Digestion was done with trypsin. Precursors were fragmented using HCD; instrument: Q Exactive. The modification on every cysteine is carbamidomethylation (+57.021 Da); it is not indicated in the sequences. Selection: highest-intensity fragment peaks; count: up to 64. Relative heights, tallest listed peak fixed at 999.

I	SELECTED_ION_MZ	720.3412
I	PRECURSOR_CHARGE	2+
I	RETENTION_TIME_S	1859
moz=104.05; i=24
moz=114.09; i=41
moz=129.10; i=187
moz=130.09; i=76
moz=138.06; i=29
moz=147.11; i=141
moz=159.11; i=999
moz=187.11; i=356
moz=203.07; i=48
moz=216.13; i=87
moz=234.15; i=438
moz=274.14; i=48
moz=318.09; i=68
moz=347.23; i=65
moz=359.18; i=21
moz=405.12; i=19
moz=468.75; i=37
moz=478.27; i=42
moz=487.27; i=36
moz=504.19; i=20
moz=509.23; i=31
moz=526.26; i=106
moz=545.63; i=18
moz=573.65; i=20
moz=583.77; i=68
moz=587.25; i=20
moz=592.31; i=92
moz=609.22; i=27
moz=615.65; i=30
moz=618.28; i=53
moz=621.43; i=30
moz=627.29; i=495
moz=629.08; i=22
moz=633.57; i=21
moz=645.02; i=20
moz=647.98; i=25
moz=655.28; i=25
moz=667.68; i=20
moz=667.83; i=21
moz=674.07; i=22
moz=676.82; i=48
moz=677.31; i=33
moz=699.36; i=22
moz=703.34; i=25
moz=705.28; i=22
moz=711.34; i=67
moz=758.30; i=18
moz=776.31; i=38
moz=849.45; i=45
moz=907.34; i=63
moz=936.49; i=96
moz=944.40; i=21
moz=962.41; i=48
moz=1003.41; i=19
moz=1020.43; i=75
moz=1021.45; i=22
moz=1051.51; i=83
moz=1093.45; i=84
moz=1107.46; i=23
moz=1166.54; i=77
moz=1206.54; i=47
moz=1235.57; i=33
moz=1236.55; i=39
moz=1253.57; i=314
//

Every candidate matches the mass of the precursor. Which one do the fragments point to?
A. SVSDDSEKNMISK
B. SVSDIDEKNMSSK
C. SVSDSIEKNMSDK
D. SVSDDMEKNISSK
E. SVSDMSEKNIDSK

Answer: A

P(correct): 99%
Explained peaks:
m/z 159.11: a2
m/z 627.29: y11++
m/z 234.15: y2
m/z 187.11: b2
m/z 1253.57: y11
m/z 129.10: y1-H2O
m/z 147.11: y1
m/z 526.26: y9++
m/z 936.49: y8
m/z 592.31: y5
m/z 216.13: y2-H2O
m/z 1093.45: b10
m/z 1051.51: y9
m/z 1166.54: y10
m/z 130.09: y1-NH3
m/z 583.77: y10++
m/z 318.09: internal SDD
m/z 711.34: parent-H2O++
m/z 347.23: y3
m/z 618.28: y11-H2O++
m/z 962.41: b9
m/z 203.07: internal SD
m/z 274.14: b3
m/z 676.82: y12++
m/z 1206.54: b11
m/z 849.45: y7
m/z 478.27: y4
m/z 1236.55: y11-NH3
m/z 468.75: y8++
m/z 487.27: internal KNMI
m/z 1235.57: y11-H2O
m/z 104.05: immonium M
m/z 944.40: b9-H2O
m/z 359.18: internal NMI
m/z 504.19: b5